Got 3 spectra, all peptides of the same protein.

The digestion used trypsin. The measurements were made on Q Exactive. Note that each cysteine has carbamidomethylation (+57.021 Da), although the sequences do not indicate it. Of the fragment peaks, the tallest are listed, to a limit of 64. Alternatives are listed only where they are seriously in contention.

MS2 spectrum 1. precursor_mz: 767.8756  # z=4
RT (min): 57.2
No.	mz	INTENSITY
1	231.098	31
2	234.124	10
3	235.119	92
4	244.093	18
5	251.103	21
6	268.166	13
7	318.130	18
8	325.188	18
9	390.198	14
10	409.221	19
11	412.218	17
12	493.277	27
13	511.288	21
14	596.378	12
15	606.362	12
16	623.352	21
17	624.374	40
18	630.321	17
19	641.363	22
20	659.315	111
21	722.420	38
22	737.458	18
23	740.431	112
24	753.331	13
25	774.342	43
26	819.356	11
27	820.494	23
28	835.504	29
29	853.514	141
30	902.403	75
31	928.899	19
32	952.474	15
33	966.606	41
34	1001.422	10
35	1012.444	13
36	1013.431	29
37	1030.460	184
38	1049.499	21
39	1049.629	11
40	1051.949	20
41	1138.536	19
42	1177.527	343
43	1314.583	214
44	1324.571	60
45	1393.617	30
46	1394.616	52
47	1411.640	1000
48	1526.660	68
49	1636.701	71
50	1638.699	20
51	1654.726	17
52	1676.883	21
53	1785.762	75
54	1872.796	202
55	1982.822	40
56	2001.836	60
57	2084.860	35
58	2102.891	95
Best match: KTPGIGSVLLTESMQDPHFQQDSYAYR, 99%
Fragment matches: 409.22 = y3 | 659.32 = y5 | 774.34 = y6 | 902.40 = y7 | 1030.46 = y8 | 1177.53 = y9 | 1314.58 = y10 | 1411.64 = y11 | 1526.66 = y12 | 1654.73 = y13 | 1785.76 = y14 | 1872.80 = y15 | 2001.84 = y16 | 1001.42 = y16^2 | 2102.89 = y17 | 1051.95 = y17^2 | 641.36 = b7 | 740.43 = b8 | 853.51 = b9 | 966.61 = b10 | 1012.44 = y8-H2O | 1013.43 = y8-NH3 | 1393.62 = y11-H2O | 1394.62 = y11-NH3 | 1636.70 = y13-H2O | 819.36 = y13-NH3^2 | 2084.86 = y17-H2O | 623.35 = b7-H2O | 722.42 = b8-H2O | 835.50 = b9-H2O | 1049.63 = b11-H2O | 231.10 = internal-TE | 235.12 = internal-PH | 244.09 = internal-QD | 251.10 = internal-SY | 268.17 = internal-PGI | 318.13 = internal-TES | 325.19 = internal-PGIG | 412.22 = internal-PGIGS | 511.29 = internal-PGIGSV | 753.33 = internal-PHFQQD

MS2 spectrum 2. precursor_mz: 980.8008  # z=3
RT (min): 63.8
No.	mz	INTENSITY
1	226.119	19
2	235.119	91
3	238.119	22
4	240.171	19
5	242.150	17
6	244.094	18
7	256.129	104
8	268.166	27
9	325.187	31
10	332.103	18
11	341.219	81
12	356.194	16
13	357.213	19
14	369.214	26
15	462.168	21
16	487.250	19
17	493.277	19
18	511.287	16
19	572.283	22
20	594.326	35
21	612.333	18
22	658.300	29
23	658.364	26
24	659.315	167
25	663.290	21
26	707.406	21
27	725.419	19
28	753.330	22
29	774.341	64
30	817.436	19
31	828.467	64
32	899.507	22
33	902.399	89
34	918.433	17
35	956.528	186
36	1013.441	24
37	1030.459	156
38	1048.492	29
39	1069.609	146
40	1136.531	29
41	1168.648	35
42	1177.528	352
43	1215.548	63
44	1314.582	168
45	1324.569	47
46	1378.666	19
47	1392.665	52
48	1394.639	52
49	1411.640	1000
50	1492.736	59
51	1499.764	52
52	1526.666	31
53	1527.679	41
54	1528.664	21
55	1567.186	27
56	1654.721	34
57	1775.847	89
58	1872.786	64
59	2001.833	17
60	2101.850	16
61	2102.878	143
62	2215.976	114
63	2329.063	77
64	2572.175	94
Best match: TPGIGSVLLTESMQDPHFQQDSYAYR, 99%
Fragment matches: 572.28 = y4 | 659.32 = y5 | 774.34 = y6 | 902.40 = y7 | 1030.46 = y8 | 1177.53 = y9 | 1314.58 = y10 | 1411.64 = y11 | 1526.67 = y12 | 1654.72 = y13 | 1872.79 = y15 | 2001.83 = y16 | 2102.88 = y17 | 2215.98 = y18 | 2329.06 = y19 | 2572.18 = y22 | 256.13 = b3 | 369.21 = b4 | 612.33 = b7 | 725.42 = b8 | 1013.44 = y8-NH3 | 238.12 = b3-H2O | 594.33 = b7-H2O | 707.41 = b8-H2O | 341.22 = a4 | 235.12 = internal-PH | 244.09 = internal-QD | 268.17 = internal-PGI | 325.19 = internal-PGIG | 357.21 = internal-IGSV | 462.17 = internal-SMQD | 511.29 = internal-PGIGSV | 753.33 = internal-PHFQQD | 1527.68 = y12+i

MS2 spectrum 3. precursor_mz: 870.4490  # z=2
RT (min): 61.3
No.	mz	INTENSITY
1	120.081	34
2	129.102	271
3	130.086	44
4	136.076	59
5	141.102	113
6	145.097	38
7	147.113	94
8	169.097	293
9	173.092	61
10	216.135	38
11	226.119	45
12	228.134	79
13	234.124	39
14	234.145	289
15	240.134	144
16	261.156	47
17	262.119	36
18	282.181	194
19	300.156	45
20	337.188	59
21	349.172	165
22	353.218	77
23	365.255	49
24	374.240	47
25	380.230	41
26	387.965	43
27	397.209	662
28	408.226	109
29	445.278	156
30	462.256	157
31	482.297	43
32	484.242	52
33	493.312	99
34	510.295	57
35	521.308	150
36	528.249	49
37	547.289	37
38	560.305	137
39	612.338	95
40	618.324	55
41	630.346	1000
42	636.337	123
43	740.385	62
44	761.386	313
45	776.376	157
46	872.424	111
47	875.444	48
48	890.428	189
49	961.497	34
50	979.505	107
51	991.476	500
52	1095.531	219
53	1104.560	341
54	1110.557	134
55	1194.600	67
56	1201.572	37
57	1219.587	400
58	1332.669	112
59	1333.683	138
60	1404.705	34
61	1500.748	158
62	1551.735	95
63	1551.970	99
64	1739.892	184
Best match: [Gln->pyro-Glu]-QKPALDLTEMPALDSK, 99%
Fragment matches: 147.11 = y1 | 234.15 = y2 | 349.17 = y3 | 462.26 = y4 | 630.35 = y6 | 761.39 = y7 | 890.43 = y8 | 991.48 = y9 | 1104.56 = y10 | 1219.59 = y11 | 1332.67 = y12 | 240.13 = b2 | 337.19 = b3 | 408.23 = b4 | 521.31 = b5 | 636.34 = b6 | 979.51 = b9 | 1110.56 = b10 | 129.10 = y1-H2O | 130.09 = y1-NH3 | 216.14 = y2-H2O | 612.34 = y6-H2O | 872.42 = y8-H2O | 1201.57 = y11-H2O | 618.32 = b6-H2O | 961.50 = b9-H2O | 380.23 = a4 | 493.31 = a5 | 1739.89 = precursor | 141.10 = internal-PA-CO | 169.10 = internal-PA | 282.18 = internal-PAL | 300.16 = internal-ALD | 397.21 = internal-PALD | 484.24 = internal-PALDS | 510.30 = internal-PALDL | 1333.68 = y12+i

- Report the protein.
  Uncharacterized protein (FUT82_05430, A0A0B7GX56, Treponema phagedenis).

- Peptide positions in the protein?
  KTPGIGSVLLTESMQDPHFQQDSYAYR (44-70), TPGIGSVLLTESMQDPHFQQDSYAYR (45-70), QKPALDLTEMPALDSK (238-253).

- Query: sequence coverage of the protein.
  The sequence coverage is 43 of 423 residues, equal to 10%.